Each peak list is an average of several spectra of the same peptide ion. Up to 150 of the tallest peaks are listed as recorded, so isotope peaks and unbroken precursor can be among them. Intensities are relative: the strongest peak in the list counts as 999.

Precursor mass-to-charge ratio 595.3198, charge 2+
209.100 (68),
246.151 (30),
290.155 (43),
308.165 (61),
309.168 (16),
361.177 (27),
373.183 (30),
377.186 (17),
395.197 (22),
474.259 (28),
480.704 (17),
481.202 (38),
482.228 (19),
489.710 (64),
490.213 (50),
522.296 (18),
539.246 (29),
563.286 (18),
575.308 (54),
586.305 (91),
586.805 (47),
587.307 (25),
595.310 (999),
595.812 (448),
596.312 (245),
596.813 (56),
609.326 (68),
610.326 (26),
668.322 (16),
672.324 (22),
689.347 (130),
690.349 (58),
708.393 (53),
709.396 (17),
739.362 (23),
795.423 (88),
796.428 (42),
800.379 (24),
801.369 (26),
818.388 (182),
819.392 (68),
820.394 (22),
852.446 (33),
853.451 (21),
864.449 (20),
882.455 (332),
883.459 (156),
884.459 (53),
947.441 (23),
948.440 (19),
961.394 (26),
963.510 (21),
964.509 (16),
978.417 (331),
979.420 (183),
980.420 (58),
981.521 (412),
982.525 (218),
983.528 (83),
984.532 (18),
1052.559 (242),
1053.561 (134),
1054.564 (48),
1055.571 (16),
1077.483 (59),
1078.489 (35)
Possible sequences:
  HAVSSVSAIYR (confidence 99%)
Modified residues: none
Chemical formula: C52H84N16O16
Monoisotopic mass: 1188.6251 Da
Assignments: 209.100 is b2+, 290.155 is b3-H2O+, 308.165 is b3+, 309.168 is b3+ 13C, 361.177 is b8-H2O++, 377.186 is b4-H2O+, 395.197 is b4+, 482.228 is b5+, 522.296 is y4+, 563.286 is b6-H2O+, 586.305 is p-H2O++, 586.805 is p-H2O++ 13C, 587.307 is p-H2O++ 13C2, 595.310 is p++, 595.812 is p++ 13C, 596.312 is p++ 13C2, 596.813 is p++ 13C3, 609.326 is y5+, 610.326 is y5+ 13C, 668.322 is b7+, 708.393 is y6+, 709.396 is y6+ 13C, 739.362 is b8+, 795.423 is y7+, 796.428 is y7+ 13C, 852.446 is b9+, 853.451 is b9+ 13C, 864.449 is y8-H2O+, 882.455 is y8+, 883.459 is y8+ 13C, 884.459 is y8+ 13C2, 963.510 is y9-H2O+, 964.509 is y9-H2O+ 13C, 981.521 is y9+, 982.525 is y9+ 13C, 983.528 is y9+ 13C2, 984.532 is y9+ 13C3, 1052.559 is y10+, 1053.561 is y10+ 13C, 1054.564 is y10+ 13C2, 1055.571 is y10+ 13C3

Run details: Taxonomy: Zea mays. Tandem mass spectra were obtained by CID.